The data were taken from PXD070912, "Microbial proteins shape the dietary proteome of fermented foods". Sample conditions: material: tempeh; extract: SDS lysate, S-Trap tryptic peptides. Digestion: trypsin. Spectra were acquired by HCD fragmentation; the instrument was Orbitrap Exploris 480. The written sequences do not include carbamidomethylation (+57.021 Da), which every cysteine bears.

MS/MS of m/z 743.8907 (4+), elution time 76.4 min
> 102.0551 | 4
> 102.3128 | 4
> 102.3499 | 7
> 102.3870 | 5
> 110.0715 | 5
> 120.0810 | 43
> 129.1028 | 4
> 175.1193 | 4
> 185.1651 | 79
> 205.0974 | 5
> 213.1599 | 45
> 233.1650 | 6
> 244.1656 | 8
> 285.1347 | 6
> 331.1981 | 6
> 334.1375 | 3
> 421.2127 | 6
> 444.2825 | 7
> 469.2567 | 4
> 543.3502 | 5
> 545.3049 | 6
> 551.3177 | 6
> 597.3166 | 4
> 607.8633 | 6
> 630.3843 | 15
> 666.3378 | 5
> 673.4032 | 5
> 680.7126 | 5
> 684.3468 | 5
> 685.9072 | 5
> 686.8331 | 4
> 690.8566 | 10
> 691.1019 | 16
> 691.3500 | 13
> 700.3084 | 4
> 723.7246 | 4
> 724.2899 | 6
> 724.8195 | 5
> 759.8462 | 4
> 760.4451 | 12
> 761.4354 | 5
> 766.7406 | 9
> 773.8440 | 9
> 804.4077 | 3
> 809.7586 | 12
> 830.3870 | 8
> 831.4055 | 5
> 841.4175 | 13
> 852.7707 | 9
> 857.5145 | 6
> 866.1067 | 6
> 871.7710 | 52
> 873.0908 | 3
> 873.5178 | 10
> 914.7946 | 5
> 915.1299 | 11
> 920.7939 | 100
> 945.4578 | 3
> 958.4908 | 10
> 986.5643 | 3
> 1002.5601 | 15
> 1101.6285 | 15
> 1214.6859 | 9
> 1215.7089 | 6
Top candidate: VLFGEEEEQRQQEGVIVELSKEQIR, 99%
Mods: none; Calculated mass: 2971.5251 Da; Backbone bonds with an ion: 17 of 24; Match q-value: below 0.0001
Labelled peaks: [(102.0551, "Imm-E"), (120.0810, "Imm-F"), (175.1193, "y1"), (185.1651, "a2"), (205.0974, "internal FG"), (213.1599, "b2"), (334.1375, "internal FGE"), (545.3049, "y4"), (551.3177, "y9(2+)"), (607.8633, "y10(2+)"), (673.4032, "y5"), (680.7126, "y17(3+)"), (685.9072, "y12(2+)"), (690.8566, "y23(4+)"), (691.1019, "y23(4+) 13C"), (691.3500, "y23(4+) 13C2"), (723.7246, "y18(3+)"), (766.7406, "y19(3+)"), (809.7586, "y20(3+)"), (830.3870, "b14(2+)"), (852.7707, "y21(3+)"), (871.7710, "y22(3+)"), (873.5178, "y7"), (920.7939, "y23(3+)"), (958.4908, "y24(3+)"), (1002.5601, "y8"), (1101.6285, "y9")]